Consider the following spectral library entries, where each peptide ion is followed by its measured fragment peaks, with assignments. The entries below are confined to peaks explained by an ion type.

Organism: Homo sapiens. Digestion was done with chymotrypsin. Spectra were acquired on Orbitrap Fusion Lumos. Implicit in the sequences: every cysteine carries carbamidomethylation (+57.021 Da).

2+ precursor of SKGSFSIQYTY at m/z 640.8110
101.071 17 imm. Q
120.081 16 imm. F
136.076 100 imm. Y
173.128 6 int. SI-CO
182.082 88 y1
201.124 10 int. SI
216.135 19 b2
242.151 11 int. IQ
264.135 7 int. QY-CO
265.119 49 y2-H2O
283.129 93 y2
292.130 13 int. QY
329.185 9 int. SIQ
360.191 6 b4
375.168 6 int. QYT-H2O
379.163 6 int. GSFS
393.177 7 int. QYT
418.222 6 b8 2+
428.183 13 y3-H2O
446.193 7 y3
489.248 5 b5-H2O
492.248 6 int. SIQY
507.257 16 b5
556.245 8 y4-H2O
576.280 11 b6-H2O
594.290 19 b6
679.380 8 a7
689.366 9 b7-H2O
707.373 29 b7
817.418 13 b8-H2O
835.434 59 b8
980.493 9 b9-H2O
981.478 10 b9-NH3
998.500 28 b9
1081.534 6 b10-H2O
1082.523 8 b10-NH3
1099.544 10 b10
Confidence in the match: 0.99